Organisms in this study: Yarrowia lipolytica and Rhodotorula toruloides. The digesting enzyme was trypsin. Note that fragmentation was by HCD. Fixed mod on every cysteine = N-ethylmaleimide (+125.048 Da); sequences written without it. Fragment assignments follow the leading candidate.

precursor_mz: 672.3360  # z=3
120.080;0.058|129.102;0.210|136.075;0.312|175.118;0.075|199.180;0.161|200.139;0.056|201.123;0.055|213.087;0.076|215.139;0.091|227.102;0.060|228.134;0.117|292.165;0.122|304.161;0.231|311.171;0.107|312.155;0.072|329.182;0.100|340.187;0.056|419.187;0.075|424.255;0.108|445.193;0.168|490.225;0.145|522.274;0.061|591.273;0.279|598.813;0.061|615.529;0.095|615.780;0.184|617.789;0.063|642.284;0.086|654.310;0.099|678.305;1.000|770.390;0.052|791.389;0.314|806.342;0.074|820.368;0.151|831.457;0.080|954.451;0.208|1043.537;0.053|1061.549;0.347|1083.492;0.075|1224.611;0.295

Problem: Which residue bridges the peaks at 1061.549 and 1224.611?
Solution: Observed difference: 163.062. Matching residue: tyrosine (Y). Residue mass: 163.063.

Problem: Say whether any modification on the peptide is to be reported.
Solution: No, none.

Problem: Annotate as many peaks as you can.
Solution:
  136.075 immonium Y
  175.118 y1
  201.123 int. LS
  215.139 int. LT
  227.102 int. PE
  292.165 b2
  304.161 y2
  340.187 int. PEL
  419.187 y3
  490.225 y4
  522.274 b9-18(2+)
  591.273 y5
  678.305 y6
  791.389 y7
  831.457 b7
  954.451 y8
  1043.537 b9-18
  1061.549 b9
  1083.492 y9
  1224.611 b10

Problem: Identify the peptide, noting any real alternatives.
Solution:
#1 YKPELSLTEYLSTADER [98%]

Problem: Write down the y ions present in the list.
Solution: y1, y2, y3, y4, y5, y6, y7, y8 and y9.

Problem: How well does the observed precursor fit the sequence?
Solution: -1.7 ppm, based on a calculated m/z of 672.3371.